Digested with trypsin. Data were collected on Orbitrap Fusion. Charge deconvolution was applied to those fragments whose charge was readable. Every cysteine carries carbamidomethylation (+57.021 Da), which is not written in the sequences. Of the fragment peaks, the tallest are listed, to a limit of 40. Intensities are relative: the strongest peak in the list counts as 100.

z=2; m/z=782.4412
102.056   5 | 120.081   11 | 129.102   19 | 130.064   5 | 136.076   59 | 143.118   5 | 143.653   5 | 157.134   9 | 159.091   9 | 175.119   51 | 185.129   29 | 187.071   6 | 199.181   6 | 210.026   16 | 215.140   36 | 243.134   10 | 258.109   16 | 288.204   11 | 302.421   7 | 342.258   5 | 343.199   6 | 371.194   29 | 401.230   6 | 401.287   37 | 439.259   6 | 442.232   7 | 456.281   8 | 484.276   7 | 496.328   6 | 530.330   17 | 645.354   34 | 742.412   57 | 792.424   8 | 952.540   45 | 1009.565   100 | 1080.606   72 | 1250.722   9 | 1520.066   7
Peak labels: y1 +R at 175.119, y2 +L at 288.204, y3 +L at 401.287, y5 +ED at 645.354, y6 +P at 742.412, y8 +PI at 952.540, y9 +G at 1009.565, y10 +A at 1080.606, y12 +GL at 1250.722, b2 +LA at 185.129, b4 +EG at 371.194, b5 +L at 484.276, a2 at 157.134, a4 at 343.199, a5 at 456.281, internal-EG at 187.071, internal-AEG at 258.109, immonium E at 102.056
Best candidate: LAEGLAGPIPEDLLR
Estimated confidence: high, 99%
PTMs: none; Chemical formula: C70H118N18O22; Calculated monoisotopic mass: 1562.8668 Da; Precursor mass error: +0.7 ppm; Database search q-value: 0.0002; Observed mass: 1562.868 Da